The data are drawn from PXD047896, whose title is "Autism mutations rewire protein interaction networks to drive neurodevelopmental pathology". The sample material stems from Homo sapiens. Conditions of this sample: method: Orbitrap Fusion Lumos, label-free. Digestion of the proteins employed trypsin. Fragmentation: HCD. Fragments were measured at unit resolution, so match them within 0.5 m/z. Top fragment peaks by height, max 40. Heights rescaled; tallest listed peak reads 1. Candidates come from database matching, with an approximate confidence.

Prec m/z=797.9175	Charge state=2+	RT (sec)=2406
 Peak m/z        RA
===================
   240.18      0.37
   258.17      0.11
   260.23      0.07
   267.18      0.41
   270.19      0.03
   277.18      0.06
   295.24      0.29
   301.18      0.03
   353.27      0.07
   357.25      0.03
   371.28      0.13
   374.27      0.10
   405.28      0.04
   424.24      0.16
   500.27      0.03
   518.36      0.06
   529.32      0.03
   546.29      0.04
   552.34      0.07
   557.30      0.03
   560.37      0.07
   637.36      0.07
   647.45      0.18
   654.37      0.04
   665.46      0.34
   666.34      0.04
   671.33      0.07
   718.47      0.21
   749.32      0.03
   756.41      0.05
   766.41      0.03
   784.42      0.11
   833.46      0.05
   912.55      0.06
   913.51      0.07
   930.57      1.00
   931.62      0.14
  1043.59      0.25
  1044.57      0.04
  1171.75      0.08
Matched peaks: y2 (260.23), y3 (374.27), y4 (560.37), y6 (718.47), y7 (833.46), y8 (930.57), y9 (1043.59), y10 (1171.75), b2 (295.24), b3 (424.24), b4 (552.34), b5 (665.46), b9++ (518.36), y3-NH3 (357.25), y8-H2O (912.55), y8-NH3 (913.51), b2-H2O (277.18), b5-H2O (647.45), a2 (267.18), a5 (637.36), b5 isotope (666.34), y8 isotope (931.62), y9 isotope (1044.57)
Top hit: FFEKLPDGTWNLK [0.99]
Elemental formula: C77H111N17O20
Theoretical neutral mass: 1593.8191 Da
Explained intensity: 75%
Bonds covered: 9 of 12
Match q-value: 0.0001
Taxon: Homo sapiens
Precursor neutral mass: 1593.820 Da